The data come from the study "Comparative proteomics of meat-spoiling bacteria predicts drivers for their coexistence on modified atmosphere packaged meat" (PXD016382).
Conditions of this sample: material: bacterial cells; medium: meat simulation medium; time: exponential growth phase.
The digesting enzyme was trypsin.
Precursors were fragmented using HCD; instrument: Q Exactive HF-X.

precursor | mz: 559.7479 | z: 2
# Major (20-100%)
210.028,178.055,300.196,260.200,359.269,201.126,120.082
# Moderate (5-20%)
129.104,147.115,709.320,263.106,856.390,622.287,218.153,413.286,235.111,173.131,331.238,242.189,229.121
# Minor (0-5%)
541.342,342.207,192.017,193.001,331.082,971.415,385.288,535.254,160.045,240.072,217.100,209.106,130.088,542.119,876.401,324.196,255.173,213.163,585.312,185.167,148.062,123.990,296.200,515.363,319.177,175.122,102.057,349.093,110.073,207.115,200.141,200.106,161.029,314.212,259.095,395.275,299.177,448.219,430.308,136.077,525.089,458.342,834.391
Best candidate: FDFSSSESGR
Estimated probability: 90%
Other candidates: none close
PTMs: none; Formula: C47H67N13O19; Mass error: +12.2 ppm; Share of listed intensity explained: 14%; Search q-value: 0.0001; Source protein: DUF956 family protein (KII88_09055, A0AB35G1U3); Protein positions: 80-89; Taxon: Leuconostoc gelidum; Precursor neutral mass: 1117.481 Da
Peaks accounted for:
  175.122 y1
  319.177 y3
  448.219 y4
  535.254 y5
  622.287 y6
  709.320 y7
  856.390 y8
  971.415 y9
  263.106 b2
  235.111 a2
  102.057 imm E
  120.082 imm F